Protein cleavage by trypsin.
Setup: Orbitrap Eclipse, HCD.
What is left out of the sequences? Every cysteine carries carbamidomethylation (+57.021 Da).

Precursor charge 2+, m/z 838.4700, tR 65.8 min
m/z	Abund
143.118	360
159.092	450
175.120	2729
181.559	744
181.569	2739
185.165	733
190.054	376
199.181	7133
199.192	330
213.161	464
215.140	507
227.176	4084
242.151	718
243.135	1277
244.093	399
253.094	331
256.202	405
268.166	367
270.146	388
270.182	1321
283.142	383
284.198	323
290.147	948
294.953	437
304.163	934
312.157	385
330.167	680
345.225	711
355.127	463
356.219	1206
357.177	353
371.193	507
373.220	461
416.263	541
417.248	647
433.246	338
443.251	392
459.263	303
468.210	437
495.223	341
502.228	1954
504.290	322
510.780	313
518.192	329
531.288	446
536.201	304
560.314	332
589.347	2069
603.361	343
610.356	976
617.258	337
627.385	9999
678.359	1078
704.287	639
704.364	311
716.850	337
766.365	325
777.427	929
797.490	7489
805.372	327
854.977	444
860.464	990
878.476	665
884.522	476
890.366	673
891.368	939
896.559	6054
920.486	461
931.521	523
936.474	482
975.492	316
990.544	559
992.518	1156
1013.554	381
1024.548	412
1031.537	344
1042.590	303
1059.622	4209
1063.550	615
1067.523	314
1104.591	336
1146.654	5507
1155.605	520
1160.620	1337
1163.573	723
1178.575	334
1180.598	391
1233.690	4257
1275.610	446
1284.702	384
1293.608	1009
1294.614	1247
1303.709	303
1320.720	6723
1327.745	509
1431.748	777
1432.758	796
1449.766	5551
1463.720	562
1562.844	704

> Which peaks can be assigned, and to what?
175.120 is y(1) +R, 304.163 is y(2) +E, 417.248 is y(3) +L, 627.385 is y(5) +PL, 797.490 is y(6) +K[+42.0106], 896.559 is y(7) +V, 1059.622 is y(8) +Y, 1146.654 is y(9) +S, 1233.690 is y(10) +S, 1320.720 is y(11) +S, 1449.766 is y(12) +E, 1562.844 is y(13) +L, 227.176 is b(2) +IL, 356.219 is b(3) +E, 443.251 is b(4) +S, 610.356 is y(5)-NH3, 1042.590 is y(8)-NH3, 1431.748 is y(12)-H2O, 1031.537 is b(9)-H2O, 199.181 is a(2), 215.140 is int(LE-CO), 243.135 is int(LE), 268.166 is int(K[+42.0106]P), 270.182 is int(VK[+42.0106]), 312.157 is int(LES-H2O), 330.167 is int(LES), 433.246 is int(YVK[+42.0106]), 143.118 is imm K(ac), 1432.758 is y(12)-H2O isotope

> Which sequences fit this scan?
ILESSSYVK[+42.0106]PLLER
How sure: 99%
Probable co-eluting peptide: IQEVPHEGPMCDLLWSDPDDR (3+, m/z 837.05): 242.151 is b(2), 290.147 is y(2), 371.193 is b(3), 502.228 is y(4), 617.258 is y(5), 704.287 is y(6), 890.366 is y(7)